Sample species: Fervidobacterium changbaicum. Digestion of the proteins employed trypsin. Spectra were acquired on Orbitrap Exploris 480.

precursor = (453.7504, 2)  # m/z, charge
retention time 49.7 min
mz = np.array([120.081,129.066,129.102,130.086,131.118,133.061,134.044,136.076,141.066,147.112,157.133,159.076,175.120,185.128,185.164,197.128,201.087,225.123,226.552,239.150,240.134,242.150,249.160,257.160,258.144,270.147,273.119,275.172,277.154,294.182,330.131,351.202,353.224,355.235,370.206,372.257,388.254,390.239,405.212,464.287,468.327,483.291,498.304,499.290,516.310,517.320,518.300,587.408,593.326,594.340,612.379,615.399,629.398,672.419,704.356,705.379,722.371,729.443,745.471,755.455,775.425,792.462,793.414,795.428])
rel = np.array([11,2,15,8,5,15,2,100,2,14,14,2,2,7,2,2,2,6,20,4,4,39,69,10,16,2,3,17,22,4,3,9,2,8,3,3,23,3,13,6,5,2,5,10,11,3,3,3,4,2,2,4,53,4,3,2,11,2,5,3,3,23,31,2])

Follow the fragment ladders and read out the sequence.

The precursor appears at m/z 453.7504 with charge 2+; its neutral mass is 905.486 Da.

y-ion ladder, read starting at the C-terminus, from H2O plus a proton (19.018):
y1 147.112: +128.094 = K
y2 294.182: +147.070 = F
y3 351.202: +57.020 = G
y4 464.287: +113.085 = L/I
y5 593.326: +129.039 = E
y6 722.371: +129.045 = E
y7 793.414: +71.043 = A
Gap between the last y ion and the whole peptide (MH+): 113.08 = L/I

Record: peptide IAEELGFK, matched; mass 905.486 Da, calculated. The masses do not tell L from I, so that choice is not read from the ladders.

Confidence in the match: confident, 99%
Ions assigned: 793.414 [y7]; 277.154 [y2-NH3]; 129.102 [y1-H2O]; 157.133 [a2]; 147.112 [y1]; 722.371 [y6]; 120.081 [imm F]; 351.202 [y3]; 130.086 [y1-NH3]; 185.128 [b2]; 464.287 [y4]; 294.182 [y2]; 593.326 [y5]; 704.356 [y6-H2O]; 330.131 [int. AEE]
Likely co-fragmented peptide: LYIQIQK (2+), giving 275.172 [y2]; 388.254 [y3]; 390.239 [b3]; 516.310 [y4]; 518.300 [b4]; 629.398 [y5]; 792.462 [y6]